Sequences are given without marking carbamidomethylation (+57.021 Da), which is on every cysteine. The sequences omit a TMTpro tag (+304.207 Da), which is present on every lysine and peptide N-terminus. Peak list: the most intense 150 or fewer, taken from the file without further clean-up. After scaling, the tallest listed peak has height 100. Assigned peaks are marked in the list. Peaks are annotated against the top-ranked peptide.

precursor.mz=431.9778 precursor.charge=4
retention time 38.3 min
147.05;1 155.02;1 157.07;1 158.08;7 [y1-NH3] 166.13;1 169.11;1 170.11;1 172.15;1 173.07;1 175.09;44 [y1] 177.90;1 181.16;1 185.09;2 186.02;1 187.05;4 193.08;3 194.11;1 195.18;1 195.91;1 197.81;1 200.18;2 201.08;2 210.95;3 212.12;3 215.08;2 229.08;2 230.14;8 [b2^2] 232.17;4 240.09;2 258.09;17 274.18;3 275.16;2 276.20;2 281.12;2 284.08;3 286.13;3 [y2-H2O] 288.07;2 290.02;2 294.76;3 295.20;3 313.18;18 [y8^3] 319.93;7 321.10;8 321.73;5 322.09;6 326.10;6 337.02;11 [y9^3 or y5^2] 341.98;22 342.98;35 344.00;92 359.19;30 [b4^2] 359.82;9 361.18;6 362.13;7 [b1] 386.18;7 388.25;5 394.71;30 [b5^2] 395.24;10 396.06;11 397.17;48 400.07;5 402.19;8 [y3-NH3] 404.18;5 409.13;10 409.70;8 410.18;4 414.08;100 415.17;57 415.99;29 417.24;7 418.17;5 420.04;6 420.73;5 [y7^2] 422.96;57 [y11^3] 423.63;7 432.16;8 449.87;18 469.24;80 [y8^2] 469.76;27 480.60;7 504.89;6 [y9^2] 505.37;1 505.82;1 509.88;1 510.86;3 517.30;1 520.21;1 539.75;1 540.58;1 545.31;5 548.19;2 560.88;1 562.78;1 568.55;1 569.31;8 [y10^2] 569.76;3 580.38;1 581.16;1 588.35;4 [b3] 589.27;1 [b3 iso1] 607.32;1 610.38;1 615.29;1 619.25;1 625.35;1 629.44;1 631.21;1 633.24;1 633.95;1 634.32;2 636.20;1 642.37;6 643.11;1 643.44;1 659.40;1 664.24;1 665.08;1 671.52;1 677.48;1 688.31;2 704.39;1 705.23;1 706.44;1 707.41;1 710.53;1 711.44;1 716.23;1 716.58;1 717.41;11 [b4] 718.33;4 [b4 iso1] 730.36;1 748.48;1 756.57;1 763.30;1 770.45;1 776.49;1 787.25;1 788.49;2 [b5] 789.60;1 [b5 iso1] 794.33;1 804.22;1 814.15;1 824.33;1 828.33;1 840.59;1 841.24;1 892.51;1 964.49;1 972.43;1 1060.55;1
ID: GPEEAPAPPRDER
Chance of being right: 0.99
Modified residues: only the fixed ones; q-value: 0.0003

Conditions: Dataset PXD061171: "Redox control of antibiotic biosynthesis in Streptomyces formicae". The origin of the sample is Streptomyces formicae. The sample: material: whole-cell biomass; medium: SFM agar; time: 5 days growth. Proteins were digested with trypsin. Instrument used: Orbitrap Eclipse. Fragmentation used: CID. Fragment m/z values are accurate only to about 0.5.